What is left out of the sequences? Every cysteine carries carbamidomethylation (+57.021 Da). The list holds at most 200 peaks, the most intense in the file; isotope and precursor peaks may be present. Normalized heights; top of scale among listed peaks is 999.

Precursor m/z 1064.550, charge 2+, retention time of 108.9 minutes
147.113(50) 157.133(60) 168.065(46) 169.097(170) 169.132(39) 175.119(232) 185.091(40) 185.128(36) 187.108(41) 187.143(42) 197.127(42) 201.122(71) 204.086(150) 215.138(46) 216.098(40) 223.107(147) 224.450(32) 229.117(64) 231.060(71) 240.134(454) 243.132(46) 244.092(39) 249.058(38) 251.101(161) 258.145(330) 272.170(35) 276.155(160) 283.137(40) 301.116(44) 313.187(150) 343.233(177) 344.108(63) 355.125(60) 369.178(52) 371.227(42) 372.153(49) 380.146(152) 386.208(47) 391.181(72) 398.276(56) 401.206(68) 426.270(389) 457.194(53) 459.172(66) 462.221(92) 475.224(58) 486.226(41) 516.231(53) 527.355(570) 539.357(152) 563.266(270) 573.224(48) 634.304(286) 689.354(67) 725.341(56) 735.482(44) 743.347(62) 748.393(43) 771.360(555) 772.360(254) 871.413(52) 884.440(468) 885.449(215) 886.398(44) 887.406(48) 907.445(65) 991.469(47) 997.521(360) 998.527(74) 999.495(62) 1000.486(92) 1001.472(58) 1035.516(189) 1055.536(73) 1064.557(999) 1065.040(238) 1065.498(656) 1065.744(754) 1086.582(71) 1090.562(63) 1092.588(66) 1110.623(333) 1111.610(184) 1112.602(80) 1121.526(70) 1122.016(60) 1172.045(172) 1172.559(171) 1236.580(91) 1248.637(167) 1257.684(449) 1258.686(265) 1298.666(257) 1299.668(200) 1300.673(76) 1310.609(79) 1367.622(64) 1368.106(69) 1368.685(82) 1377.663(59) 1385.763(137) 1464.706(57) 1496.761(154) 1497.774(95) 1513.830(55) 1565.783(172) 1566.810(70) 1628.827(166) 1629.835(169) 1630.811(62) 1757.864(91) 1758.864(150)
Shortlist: {"VSALEDQQFLIIHATADEK": "99%"}
Elemental formula: C94H150N24O32
Monoisotopic mass: 2127.0848 Da
Explained intensity: 43%
Bond coverage: 16 of 18
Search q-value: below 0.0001
Protein match: A-type potassium channel modulatory protein DPP6 (Dpp6, Q9Z218)
Location: 715-733
Taxon: Mus musculus
Precursor neutral mass: 2127.085 Da
Order taken from the database: V1-S2, D6-Q7
Fragment assignments:
- 147.11: y1
- 157.13: int(AL-CO)
- 169.10: b2-H2O
- 185.13: int(AL)
- 187.11: b2
- 215.14: int(LE-CO)
- 216.10: int(DQ-CO)
- 240.13: b3-H2O
- 243.13: int(LE)
- 244.09: int(DQ)
- 258.15: b3
- 276.16: y2
- 343.23: a4
- 371.23: b4
- 372.15: int(DQQ)
- 391.18: y3
- 401.21: int(SALE)
- 462.22: y4
- 563.27: y5
- 634.30: y6
- 725.34: b7-H2O
- 743.35: b7
- 748.39: y13-H2O 2+
- 771.36: y7
- 772.36: y7 isotope
- 871.41: b8
- 884.44: y8
- 885.45: y8 isotope
- 997.52: y9
- 998.53: y9 isotope
- 1000.49: b9-H2O
- 1055.54: p-H2O 2+
- 1092.59: y10-H2O
- 1110.62: y10
- 1257.68: y11
- 1258.69: y11 isotope
- 1496.76: y13-NH3
- 1497.77: y13-NH3 isotope
- 1628.83: y14
- 1629.84: y14 isotope
- 1757.86: y15
- 1758.86: y15 isotope

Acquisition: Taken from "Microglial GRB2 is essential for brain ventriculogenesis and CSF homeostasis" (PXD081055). Sample from Mus musculus. Sample conditions: material: whole brain; genotype: wild type (Grb2 fl/fl control). Proteolytic enzyme: trypsin. The peptide ions were fragmented by HCD; the mass spectrometer was Q Exactive Plus.